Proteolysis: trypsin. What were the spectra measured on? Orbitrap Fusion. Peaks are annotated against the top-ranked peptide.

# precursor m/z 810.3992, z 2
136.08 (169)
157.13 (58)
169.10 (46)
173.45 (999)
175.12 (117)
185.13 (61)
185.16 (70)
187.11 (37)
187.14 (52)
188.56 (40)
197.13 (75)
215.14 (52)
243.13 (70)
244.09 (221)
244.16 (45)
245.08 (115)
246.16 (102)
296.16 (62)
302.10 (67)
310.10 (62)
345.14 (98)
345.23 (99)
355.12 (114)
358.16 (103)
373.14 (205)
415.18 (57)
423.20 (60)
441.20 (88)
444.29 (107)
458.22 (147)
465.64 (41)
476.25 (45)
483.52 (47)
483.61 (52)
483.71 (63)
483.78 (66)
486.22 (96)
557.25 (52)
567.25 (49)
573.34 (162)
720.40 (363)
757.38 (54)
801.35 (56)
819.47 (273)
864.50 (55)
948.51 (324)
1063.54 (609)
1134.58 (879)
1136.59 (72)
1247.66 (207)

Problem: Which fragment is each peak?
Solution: {"175.12": "y1 +R", "246.16": "y2 +A", "345.23": "y3 +V", "444.29": "y4 +V", "573.34": "y5 +E", "720.40": "y6 +F", "819.47": "y7 +V", "948.51": "y8 +E", "1063.54": "y9 +D", "1134.58": "y10 +A", "1247.66": "y11 +L", "244.09": "b3 +AGD", "373.14": "b4 +E", "486.22": "b5 +L", "557.25": "b6 +A", "355.12": "b4-H2O", "345.14": "a4", "458.22": "a5", "157.13": "int. LA-CO", "185.13": "int. LA", "215.14": "int. EL-CO", "243.13": "int. EL", "245.08": "int. DE", "302.10": "int. GDE", "358.16": "int. DEL", "415.18": "int. GDEL"}

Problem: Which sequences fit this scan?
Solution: AGDELADEVFEVVAR (99%)

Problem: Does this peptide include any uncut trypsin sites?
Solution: Zero missed sites.

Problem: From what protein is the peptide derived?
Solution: Glucokinase (CLOSTASPAR_00173, C0CT75, [Clostridium] asparagiforme), residues 230 to 244.

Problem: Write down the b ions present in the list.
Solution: b3, b4, b5 and b6.